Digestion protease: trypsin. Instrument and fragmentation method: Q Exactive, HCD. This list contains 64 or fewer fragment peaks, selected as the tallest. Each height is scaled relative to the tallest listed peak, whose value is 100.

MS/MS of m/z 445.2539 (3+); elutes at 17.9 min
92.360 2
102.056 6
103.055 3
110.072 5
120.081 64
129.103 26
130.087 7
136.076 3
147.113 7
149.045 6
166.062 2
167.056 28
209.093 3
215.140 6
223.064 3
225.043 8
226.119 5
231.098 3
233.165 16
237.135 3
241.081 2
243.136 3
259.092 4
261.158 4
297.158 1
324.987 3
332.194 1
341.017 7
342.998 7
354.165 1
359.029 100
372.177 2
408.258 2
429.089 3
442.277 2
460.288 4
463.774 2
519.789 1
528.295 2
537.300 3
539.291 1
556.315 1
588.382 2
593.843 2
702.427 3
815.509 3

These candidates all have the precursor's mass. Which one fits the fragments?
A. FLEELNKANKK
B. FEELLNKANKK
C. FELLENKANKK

A, sequence FLEELNKANKK. Ion matches (b and y): 9 for A, 7 for B and 5 for C.

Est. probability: 0.99
Peak assignments:
immonium F 120.08
y1-H2O 129.10
a2 233.17
y1 147.11
y1-NH3 130.09
immonium E 102.06
y4 460.29
b2 261.16
y9²⁺ 537.30
y6 702.43
y7 815.51
y9-H2O²⁺ 528.30
y5 588.38
y10²⁺ 593.84
y8-H2O²⁺ 463.77
int LEE 372.18
y7²⁺ 408.26
y4-H2O 442.28
int LEE-H2O 354.17